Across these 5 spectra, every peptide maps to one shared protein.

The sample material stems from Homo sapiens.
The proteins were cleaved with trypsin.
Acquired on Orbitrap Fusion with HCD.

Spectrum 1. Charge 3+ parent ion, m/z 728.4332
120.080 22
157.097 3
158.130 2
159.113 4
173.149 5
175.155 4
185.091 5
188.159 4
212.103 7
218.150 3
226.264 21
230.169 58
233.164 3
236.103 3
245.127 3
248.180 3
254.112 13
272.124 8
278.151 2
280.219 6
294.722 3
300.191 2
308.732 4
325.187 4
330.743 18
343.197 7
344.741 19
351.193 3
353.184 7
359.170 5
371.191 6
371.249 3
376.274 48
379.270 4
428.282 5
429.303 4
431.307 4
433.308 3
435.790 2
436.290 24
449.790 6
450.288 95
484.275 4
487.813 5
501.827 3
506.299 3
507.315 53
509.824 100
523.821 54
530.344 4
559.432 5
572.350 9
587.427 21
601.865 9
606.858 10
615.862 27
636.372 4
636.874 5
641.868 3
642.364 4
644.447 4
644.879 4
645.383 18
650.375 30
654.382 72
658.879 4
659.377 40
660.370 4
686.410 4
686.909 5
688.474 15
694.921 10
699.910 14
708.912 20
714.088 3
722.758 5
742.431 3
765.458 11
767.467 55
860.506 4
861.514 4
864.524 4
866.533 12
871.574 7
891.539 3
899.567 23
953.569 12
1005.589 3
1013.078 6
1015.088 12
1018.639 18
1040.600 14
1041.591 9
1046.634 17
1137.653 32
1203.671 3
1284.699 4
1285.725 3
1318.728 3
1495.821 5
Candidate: [TMT6plex]-K[TMT6plex]TPNFPSSVLFMK[TMT6plex] (prob. 0.99)
Peak labels:
- 120.080: F immonium
- 157.097: internal PS-CO
- 185.091: internal PS
- 212.103: internal PN
- 230.169: cleaved tag
- 245.127: internal FP
- 254.112: internal PSS-H2O
- 272.124: internal PSS
- 300.191: internal SVL
- 344.741: b2^2+
- 359.170: internal PNF
- 371.191: internal PSSV
- 376.274: y1
- 450.288: b4^2+
- 484.275: internal PSSVL
- 507.315: y2
- 523.821: b5^2+
- 559.432: a1
- 572.350: b6^2+
- 587.427: b1
- 606.858: b7-H2O^2+
- 615.862: b7^2+
- 636.372: y3-H2O
- 650.375: b8-H2O^2+
- 654.382: y3
- 659.377: b8^2+
- 688.474: b2
- 699.910: b9-H2O^2+
- 708.912: b9^2+
- 722.758: precursor-NH3^3+
- 765.458: b10^2+
- 767.467: y4
- 866.533: y5
- 871.574: a4
- 899.567: b4
- 953.569: y6
- 1018.639: a5
- 1040.600: y7
- 1046.634: b5
- 1137.653: y8
- 1495.821: y11

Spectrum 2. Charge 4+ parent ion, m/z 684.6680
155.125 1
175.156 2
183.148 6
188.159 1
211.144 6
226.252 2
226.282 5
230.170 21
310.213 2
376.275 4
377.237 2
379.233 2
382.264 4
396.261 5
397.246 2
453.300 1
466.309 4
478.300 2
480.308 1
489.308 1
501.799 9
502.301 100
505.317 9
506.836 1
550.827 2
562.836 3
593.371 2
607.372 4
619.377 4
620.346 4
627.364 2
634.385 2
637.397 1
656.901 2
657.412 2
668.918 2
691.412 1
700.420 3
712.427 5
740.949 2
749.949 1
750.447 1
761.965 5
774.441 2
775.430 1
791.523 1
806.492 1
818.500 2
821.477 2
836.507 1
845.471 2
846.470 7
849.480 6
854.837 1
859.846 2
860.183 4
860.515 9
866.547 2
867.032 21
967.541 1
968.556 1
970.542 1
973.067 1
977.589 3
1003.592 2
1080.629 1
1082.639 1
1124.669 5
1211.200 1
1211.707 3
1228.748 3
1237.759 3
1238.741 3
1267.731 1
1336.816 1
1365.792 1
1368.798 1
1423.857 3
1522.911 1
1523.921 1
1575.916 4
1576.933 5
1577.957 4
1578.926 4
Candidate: [TMT6plex]-FGK[TMT6plex]PDPIVSVIFK[TMT6plex]DEK[TMT6plex] (prob. 0.99)
Peak labels:
- 183.148: internal PI-CO
- 211.144: internal PI
- 230.170: cleaved tag
- 310.213: internal PIV
- 376.275: y1
- 377.237: b1
- 396.261: b3^2+
- 397.246: internal PIVS
- 480.308: y4-H2O^2+
- 489.308: y4^2+
- 502.301: b5^2+
- 505.317: y2
- 550.827: b6^2+
- 562.836: y5^2+
- 607.372: b7^2+
- 619.377: y6^2+
- 620.346: y3
- 627.364: internal GK[TMT6plex]PD
- 656.901: b8^2+
- 668.918: y7^2+
- 691.412: b9-H2O^2+
- 700.420: b9^2+
- 712.427: y8^2+
- 740.949: b10-H2O^2+
- 749.949: b10^2+
- 750.447: b10^2+ M+1
- 761.965: y9^2+
- 791.523: b3
- 806.492: b11^2+
- 818.500: y10^2+
- 867.032: y11^2+
- 973.067: y13^2+
- 977.589: y4
- 1003.592: b5
- 1082.639: b6-H2O
- 1124.669: y5
- 1237.759: y6
- 1336.816: y7
- 1423.857: y8
- 1522.911: y9
- 1523.921: y9 M+1

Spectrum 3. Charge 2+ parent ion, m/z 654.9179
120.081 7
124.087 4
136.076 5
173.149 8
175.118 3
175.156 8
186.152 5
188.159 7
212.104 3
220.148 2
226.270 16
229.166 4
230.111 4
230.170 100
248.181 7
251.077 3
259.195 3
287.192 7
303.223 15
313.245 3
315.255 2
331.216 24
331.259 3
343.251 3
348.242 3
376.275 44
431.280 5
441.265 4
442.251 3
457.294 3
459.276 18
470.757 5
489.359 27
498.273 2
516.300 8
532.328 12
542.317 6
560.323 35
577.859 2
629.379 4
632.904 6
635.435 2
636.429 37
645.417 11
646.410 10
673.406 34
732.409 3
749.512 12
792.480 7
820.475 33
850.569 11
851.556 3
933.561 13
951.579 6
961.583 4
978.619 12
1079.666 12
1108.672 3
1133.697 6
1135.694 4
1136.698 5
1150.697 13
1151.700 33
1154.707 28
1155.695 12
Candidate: [TMT6plex]-TQTIFLK[TMT6plex] (prob. 0.99)
Peak labels:
- 120.081: F immonium
- 212.104: internal QT-H2O
- 230.111: internal QT
- 230.170: cleaved tag
- 303.223: a1
- 331.216: b1
- 376.275: y1
- 431.280: a2
- 441.265: b2-H2O
- 442.251: b2-NH3
- 459.276: b2
- 489.359: y2
- 532.328: a3
- 542.317: b3-H2O
- 560.323: b3
- 636.429: y3
- 645.417: a4
- 646.410: precursor-NH3^2+
- 673.406: b4
- 749.512: y4
- 792.480: a5
- 820.475: b5
- 933.561: b6
- 961.583: y6-NH3
- 978.619: y6

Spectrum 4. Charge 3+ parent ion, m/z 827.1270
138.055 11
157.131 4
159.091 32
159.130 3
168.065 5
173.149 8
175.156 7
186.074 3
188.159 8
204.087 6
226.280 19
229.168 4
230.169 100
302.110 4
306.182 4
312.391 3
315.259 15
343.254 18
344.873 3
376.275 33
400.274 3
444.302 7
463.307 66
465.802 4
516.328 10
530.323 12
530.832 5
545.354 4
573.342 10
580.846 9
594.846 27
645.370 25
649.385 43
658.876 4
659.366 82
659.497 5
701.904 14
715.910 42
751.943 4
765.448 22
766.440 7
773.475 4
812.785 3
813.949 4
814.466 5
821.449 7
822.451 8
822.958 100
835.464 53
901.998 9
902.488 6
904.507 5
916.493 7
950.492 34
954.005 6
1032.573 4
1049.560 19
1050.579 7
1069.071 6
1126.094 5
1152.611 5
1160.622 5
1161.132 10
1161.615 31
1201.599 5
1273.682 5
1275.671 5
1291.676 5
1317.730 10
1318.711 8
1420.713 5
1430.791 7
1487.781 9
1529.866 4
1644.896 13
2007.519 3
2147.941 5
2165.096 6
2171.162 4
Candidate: [TMT6plex]-LTEK[TMT6plex]EEEIVDWWSK[TMT6plex] (prob. 0.99)
Peak labels:
- 159.091: W immonium
- 230.169: cleaved tag
- 302.110: internal DW
- 315.259: a1
- 343.254: b1
- 376.275: y1
- 444.302: b2
- 463.307: y2
- 465.802: b4^2+
- 530.323: b5^2+
- 545.354: a3
- 573.342: b3
- 594.846: b6^2+
- 649.385: y3
- 659.366: b7^2+
- 715.910: b8^2+
- 765.448: b9^2+
- 813.949: b10-H2O^2+
- 821.449: precursor-NH3^3+
- 822.958: b10^2+
- 835.464: y4
- 950.492: y5
- 954.005: y11^2+
- 1049.560: y6
- 1069.071: y13^2+
- 1273.682: y8-H2O
- 1291.676: y8
- 1317.730: b7
- 1420.713: y9
- 1430.791: b8
- 1529.866: b9
- 1644.896: b10

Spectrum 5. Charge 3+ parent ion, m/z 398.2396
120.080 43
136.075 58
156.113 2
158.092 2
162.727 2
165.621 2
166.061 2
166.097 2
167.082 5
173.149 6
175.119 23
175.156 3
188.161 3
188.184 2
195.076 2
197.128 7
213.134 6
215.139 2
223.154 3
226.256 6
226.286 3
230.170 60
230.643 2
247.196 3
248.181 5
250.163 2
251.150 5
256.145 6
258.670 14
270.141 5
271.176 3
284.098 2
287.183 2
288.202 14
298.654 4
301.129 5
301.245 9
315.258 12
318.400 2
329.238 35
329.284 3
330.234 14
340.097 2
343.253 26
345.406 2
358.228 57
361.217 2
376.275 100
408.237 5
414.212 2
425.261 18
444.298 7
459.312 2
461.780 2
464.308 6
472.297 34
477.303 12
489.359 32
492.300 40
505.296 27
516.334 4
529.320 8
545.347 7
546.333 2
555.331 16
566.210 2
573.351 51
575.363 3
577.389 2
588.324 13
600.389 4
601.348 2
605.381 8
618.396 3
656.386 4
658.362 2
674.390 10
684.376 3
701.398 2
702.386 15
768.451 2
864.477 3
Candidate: [TMT6plex]-VYIYHLR (prob. 0.99)
Peak labels:
- 136.075: Y immonium
- 158.092: y1-NH3
- 175.119: y1
- 213.134: y3^2+
- 230.170: cleaved tag
- 271.176: y2-NH3
- 288.202: y2
- 301.245: a1
- 329.238: b1
- 408.237: y3-NH3
- 414.212: internal IYH
- 425.261: y3
- 464.308: a2
- 492.300: b2
- 577.389: a3
- 588.324: y4
- 605.381: b3
- 684.376: y5-NH3
- 768.451: b4
- 864.477: y6

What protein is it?
Myoferlin (MYOF, Q9NZM1).